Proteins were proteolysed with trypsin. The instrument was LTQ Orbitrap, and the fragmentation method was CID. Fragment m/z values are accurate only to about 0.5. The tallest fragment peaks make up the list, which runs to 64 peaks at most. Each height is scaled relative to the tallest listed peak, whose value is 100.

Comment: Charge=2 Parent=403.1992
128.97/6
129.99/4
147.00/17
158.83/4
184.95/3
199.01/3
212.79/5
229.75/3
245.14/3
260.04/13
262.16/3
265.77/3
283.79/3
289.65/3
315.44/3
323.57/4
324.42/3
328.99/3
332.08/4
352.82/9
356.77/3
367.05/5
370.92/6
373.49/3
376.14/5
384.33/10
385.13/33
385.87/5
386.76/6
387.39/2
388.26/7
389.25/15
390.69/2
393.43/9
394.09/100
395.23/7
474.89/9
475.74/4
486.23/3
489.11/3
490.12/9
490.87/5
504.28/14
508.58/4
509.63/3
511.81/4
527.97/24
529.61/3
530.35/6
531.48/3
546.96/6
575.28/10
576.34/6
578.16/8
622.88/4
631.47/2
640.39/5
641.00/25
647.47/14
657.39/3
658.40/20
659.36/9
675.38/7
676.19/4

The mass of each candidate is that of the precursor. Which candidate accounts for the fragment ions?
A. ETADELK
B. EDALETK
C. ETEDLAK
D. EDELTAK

A, i.e. ETADELK.

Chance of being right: 99%
Ions assigned:
y1: 147.00
y2: 260.04
y3: 389.25
precursor-H2O++: 394.09
y4-H2O: 486.23
y4: 504.28
y5: 575.28
y6-H2O: 658.40